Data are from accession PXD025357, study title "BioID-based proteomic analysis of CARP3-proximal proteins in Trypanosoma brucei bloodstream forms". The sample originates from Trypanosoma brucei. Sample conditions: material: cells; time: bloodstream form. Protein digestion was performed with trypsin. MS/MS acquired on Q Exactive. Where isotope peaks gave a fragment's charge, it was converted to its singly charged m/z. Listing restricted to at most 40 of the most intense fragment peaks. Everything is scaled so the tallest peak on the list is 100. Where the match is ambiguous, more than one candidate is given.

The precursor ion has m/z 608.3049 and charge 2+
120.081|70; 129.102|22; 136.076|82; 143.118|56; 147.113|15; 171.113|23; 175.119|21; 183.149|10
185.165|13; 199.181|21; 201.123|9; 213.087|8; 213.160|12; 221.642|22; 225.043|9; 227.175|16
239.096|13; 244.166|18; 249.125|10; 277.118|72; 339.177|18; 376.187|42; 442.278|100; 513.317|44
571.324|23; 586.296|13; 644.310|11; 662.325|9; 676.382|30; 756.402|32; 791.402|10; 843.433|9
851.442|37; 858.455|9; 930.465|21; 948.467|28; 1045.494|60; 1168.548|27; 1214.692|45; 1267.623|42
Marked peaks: 175.119 (y1); 586.296 (y4); 756.402 (y6); 843.433 (y7); 930.465 (y8); 1045.494 (y9); 171.113 (b2); 143.118 (a2); 120.081 (F immonium); 136.076 (Y immonium)
Best match: AVDSSGIFTYR (99%)
Modified residues: none | Formula: C54H82N14O18 | Precursor error: +1.7 ppm | Bond coverage: 6 of 10 | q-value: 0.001 | Protein match: V-type ATPase, C subunit, putative (Tb06.30P15.380, Q586H7) | Protein positions: 139-149 | Protein's organism: Trypanosoma brucei | Precursor neutral mass: 1214.595 Da